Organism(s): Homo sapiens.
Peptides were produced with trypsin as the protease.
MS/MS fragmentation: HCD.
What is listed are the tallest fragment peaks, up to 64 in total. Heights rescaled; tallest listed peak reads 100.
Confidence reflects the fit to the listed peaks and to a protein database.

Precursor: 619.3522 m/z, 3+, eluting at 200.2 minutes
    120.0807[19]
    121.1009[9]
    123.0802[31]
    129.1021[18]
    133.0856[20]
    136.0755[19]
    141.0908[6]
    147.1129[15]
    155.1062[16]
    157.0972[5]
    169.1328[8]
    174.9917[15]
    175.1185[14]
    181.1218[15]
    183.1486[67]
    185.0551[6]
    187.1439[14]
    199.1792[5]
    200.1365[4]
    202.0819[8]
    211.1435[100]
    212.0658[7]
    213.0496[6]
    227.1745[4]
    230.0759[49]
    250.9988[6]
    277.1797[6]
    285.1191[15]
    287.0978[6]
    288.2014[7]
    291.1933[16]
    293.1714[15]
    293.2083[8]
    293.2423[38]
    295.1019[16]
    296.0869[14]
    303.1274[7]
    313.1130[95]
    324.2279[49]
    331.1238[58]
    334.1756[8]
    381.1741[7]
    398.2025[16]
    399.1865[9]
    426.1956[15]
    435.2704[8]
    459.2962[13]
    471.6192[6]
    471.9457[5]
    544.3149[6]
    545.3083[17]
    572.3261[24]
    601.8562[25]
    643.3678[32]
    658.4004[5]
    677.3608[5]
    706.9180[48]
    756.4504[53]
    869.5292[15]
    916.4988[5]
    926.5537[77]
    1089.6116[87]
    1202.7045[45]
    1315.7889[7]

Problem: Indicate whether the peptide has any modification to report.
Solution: Negative.

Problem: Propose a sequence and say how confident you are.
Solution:
1. DNTIPLLYGILAHFLR (high)

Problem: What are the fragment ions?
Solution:
mz,ion
120.0807,immonium F
136.0755,immonium Y
175.1185,y1+
183.1486,int IP-CO
199.1792,int LL-CO
202.0819,a2+
211.1435,int IP
212.0658,b2-H2O+
213.0496,b2-NH3+
227.1745,int LL
230.0759,b2+
288.2014,y2+
303.1274,a3+
313.1130,b3-H2O+
324.2279,int IPL
331.1238,b3+
334.1756,int LYG
426.1956,b4-H2O+
435.2704,y3+
544.3149,int PLLYG
545.3083,y9++
572.3261,y4+
601.8562,y10++
643.3678,y5+
658.4004,y11++
706.9180,y12++
756.4504,y6+
869.5292,y7+
926.5537,y8+
1089.6116,y9+
1202.7045,y10+
1315.7889,y11+